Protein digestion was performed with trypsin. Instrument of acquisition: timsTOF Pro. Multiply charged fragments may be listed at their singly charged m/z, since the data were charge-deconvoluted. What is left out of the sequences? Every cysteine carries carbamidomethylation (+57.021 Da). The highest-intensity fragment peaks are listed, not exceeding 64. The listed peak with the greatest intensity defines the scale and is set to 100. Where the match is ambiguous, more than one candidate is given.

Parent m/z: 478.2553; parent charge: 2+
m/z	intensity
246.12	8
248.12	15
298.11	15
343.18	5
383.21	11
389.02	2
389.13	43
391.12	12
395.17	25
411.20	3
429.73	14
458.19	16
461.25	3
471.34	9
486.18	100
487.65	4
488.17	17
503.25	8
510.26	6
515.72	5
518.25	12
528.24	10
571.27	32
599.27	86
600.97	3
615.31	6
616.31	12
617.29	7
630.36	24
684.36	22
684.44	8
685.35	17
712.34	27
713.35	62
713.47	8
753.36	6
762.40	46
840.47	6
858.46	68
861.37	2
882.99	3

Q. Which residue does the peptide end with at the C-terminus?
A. Lysine, K.

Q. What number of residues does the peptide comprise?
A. Its length is 8 residues.

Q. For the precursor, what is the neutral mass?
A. The neutral mass is 954.496 Da, from (m/z − 1.00728) × 2.

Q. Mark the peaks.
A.
y5	630.36
y7	858.46
y7++	429.73
b4	486.18
b5	599.27
b6	712.34
a4	458.19
a5	571.27
a6	684.36
internal PMC	389.13
internal MCIL	518.25

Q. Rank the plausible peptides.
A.
1. PPMCILPK, 0.95

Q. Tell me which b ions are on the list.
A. b4, b5 and b6.

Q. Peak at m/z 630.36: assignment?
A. At m/z 630.36: y5, corresponding to the last 5 residues (CILPK), charge 1+.